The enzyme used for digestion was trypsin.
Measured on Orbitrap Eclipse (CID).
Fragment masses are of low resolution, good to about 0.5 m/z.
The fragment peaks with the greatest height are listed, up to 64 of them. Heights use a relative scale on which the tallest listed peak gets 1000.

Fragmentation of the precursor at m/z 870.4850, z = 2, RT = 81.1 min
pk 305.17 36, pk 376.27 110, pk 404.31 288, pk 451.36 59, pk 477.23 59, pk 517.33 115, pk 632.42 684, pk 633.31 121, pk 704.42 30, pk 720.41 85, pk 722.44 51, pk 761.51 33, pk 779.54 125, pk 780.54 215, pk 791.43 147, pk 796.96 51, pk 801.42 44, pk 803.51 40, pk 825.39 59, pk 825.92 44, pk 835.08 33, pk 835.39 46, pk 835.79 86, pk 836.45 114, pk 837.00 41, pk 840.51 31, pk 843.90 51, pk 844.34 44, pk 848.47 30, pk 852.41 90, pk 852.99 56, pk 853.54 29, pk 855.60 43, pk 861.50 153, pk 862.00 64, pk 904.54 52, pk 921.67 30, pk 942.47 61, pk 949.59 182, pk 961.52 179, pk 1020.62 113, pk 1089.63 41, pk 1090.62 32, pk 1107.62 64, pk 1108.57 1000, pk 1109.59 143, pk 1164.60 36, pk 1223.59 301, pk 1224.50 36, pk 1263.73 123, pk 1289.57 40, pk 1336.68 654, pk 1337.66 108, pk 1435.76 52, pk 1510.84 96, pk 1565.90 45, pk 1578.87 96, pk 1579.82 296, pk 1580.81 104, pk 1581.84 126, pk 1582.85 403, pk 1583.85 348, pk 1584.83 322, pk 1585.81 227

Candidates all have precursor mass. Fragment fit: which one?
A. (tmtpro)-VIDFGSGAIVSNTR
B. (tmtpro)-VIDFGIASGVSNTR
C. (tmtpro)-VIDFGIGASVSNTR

B, which is (tmtpro)-VIDFGIASGVSNTR. Matching b and y ions: 14 for A, 19 for B and 16 for C.

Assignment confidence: near certain
What each peak is:
m/z 477.23: y4
m/z 633.31: y6
m/z 720.41: y7
m/z 791.43: y8
m/z 904.54: y9
m/z 961.52: y10
m/z 1108.57: y11
m/z 1223.59: y12
m/z 1336.68: y13
m/z 404.31: b1
m/z 517.33: b2
m/z 632.42: b3
m/z 779.54: b4
m/z 836.45: b5
m/z 949.59: b6
m/z 1020.62: b7
m/z 1107.62: b8
m/z 1164.60: b9
m/z 1263.73: b10
m/z 1565.90: b13
m/z 761.51: b4-H2O
m/z 1089.63: b8-H2O
m/z 376.27: a1
m/z 921.67: a6
m/z 861.50: precursor-H2O^2
m/z 1109.59: y11 isotope
m/z 1224.50: y12 isotope
m/z 1337.66: y13 isotope